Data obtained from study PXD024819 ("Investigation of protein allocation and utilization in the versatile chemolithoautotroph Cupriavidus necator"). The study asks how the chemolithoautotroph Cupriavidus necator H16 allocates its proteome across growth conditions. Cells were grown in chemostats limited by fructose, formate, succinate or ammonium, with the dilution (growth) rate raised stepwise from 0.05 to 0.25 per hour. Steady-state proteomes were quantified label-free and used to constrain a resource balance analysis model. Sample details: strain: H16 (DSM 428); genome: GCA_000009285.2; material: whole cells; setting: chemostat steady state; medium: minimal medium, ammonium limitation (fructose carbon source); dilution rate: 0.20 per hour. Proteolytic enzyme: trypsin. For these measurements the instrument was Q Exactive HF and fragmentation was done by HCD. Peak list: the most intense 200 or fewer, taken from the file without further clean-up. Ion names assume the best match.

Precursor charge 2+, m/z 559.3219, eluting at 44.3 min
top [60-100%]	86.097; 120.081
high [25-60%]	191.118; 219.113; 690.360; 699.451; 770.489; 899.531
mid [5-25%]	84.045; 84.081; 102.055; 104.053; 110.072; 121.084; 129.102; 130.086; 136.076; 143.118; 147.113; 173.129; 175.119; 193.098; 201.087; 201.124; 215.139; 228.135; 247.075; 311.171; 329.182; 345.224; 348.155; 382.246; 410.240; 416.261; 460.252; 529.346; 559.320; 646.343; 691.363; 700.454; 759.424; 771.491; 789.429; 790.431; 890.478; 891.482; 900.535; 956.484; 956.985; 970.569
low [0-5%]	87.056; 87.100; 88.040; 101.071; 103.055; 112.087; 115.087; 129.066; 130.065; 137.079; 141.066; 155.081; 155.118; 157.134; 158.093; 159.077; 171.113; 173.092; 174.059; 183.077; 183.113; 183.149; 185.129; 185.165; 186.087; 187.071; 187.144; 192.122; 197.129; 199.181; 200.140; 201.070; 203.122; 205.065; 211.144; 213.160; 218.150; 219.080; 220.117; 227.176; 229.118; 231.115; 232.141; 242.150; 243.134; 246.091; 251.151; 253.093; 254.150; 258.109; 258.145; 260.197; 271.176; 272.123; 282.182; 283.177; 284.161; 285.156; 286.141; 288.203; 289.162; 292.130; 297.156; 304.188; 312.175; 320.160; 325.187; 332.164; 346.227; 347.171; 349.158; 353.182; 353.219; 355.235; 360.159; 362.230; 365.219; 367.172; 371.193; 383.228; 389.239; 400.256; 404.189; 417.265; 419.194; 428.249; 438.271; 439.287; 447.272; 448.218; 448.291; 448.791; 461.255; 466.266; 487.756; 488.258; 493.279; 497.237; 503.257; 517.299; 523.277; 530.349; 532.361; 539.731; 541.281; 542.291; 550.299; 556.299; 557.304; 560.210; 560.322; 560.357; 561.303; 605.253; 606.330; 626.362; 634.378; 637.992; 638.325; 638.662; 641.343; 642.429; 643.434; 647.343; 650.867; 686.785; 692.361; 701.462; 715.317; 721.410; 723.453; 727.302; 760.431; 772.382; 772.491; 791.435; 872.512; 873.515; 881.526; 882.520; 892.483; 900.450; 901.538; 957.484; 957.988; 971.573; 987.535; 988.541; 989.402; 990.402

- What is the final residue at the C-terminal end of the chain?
  R, arginine.

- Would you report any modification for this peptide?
  No reportable modification.

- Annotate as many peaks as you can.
  y1 +R at 175.119 | y2 +I at 288.203 | y3 +Q at 416.261 | y4 +I at 529.346 | y5 +L at 642.429 | y6 +G at 699.451 | y7 +A at 770.489 | y8 +E at 899.531 | y9 +A at 970.569 | b2 +FA at 219.113 | b3 +E at 348.155 | b4 +A at 419.194 | y1-NH3 at 158.093 | y2-NH3 at 271.176 | y8-H2O at 881.526 | a2 at 191.118 | a3 at 320.160 | p++ at 559.320 | int AG at 129.066 | int GL-CO at 143.118 | int GL at 171.113 | int AE-CO at 173.092 | int AE-H2O at 183.077 | int LI-CO at 199.181 | int AE at 201.087 | int LI at 227.176 | int IQ at 242.150 | int EAG at 258.109 | int AEA at 272.123 | int LIQ at 355.235 | int EAGL at 371.193 | immonium E-H2O at 84.045 | immonium L/I at 86.097 | immonium Q at 101.071 | immonium E at 102.055 | immonium R-NH3 at 112.087 | immonium F at 120.081 | immonium L/I 13C at 87.100 | immonium F 13C at 121.084 | a2 13C at 192.122 | b2 13C at 220.117 | b3 13C at 349.158 | y3 13C at 417.265 | y4 13C at 530.349 | y5 13C at 643.434 | y6 13C at 700.454 | y6 13C2 at 701.462 | y7 13C at 771.491 | y7 13C2 at 772.491 | y8 13C at 900.535 | y8 13C2 at 901.538 | y9 13C at 971.573

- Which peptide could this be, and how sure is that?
  1. FAEAGLIQIR (0.99)